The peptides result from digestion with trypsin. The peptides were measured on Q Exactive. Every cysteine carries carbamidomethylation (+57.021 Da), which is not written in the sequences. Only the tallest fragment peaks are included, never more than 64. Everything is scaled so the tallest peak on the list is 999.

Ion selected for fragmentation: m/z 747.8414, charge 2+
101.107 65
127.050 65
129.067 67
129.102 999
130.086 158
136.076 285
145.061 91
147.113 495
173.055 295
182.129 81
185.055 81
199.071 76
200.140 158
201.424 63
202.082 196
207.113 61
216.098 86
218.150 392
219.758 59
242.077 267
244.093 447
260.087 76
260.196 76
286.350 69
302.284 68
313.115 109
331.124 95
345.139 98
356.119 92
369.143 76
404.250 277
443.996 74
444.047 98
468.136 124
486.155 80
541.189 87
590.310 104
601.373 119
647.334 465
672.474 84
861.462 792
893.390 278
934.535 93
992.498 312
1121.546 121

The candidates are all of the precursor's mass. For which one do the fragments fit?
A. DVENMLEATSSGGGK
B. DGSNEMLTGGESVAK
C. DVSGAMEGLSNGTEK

Answer: B, DGSNEMLTGGESVAK. Ion types: b and y; matched: 1 for A, 10 for B and 1 for C.

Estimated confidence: high
Marked peaks: y1-H2O at 129.102 | y9 at 861.462 | y1 at 147.113 | y7 at 647.334 | internal NE at 244.093 | y2 at 218.150 | y10 at 992.498 | b2 at 173.055 | y4 at 404.250 | b3-H2O at 242.077 | internal SN at 202.082 | y1-NH3 at 130.086 | y2-H2O at 200.140 | y11 at 1121.546 | internal SNE-H2O at 313.115 | y6 at 590.310 | internal TGGE at 345.139 | internal SNE at 331.124 | b4-H2O at 356.119 | a2 at 145.061 | internal TGG at 216.098 | b3 at 260.087 | K immonium at 101.107